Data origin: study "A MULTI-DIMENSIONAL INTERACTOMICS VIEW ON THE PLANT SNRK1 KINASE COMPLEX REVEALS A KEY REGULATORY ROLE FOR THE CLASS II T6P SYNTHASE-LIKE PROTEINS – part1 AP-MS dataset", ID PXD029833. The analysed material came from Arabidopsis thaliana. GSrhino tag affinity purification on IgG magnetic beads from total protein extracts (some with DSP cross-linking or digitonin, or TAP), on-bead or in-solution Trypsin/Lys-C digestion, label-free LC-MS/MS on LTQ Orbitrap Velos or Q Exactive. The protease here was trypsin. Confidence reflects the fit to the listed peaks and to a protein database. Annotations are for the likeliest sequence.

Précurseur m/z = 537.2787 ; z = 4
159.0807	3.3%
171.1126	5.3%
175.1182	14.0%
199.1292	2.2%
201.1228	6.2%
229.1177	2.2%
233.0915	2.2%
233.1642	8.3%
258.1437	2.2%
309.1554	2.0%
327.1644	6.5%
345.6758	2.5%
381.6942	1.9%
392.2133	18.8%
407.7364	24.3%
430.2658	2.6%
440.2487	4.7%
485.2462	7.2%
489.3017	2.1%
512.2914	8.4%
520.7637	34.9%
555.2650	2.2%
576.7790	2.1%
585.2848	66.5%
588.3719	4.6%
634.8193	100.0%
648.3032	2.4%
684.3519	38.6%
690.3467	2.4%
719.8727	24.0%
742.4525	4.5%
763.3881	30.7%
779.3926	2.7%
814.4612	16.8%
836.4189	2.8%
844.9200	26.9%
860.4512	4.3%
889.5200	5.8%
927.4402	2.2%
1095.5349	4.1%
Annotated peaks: 175.1182 [y1] | 512.2914 [y4] | 392.2133 [y6²⁺] | 485.2462 [y8²⁺] | 520.7637 [y9²⁺] | 585.2848 [y10²⁺] | 634.8193 [y11²⁺] | 684.3519 [y12²⁺] | 719.8727 [y13²⁺] | 763.3881 [y14²⁺] | 844.9200 [y15²⁺] | 171.1126 [b2] | 258.1437 [b3] | 779.3926 [b8] | 327.1644 [b4-H2O] | 440.2487 [b5-H2O] | 690.3467 [b7-H2O] | 860.4512 [b9-H2O] | 201.1228 [internal SI] | 229.1177 [internal VE]
Sequence: IGSSIYSAVVEAADRDVTHR
Conf.: high
Mods: none; Formula: C91H148N28O32; Monoisotopic mass: 2145.0814 Da; Share of listed intensity explained: 80%; Backbone bonds with an ion: 13 of 19; Measured neutral mass: 2145.086 Da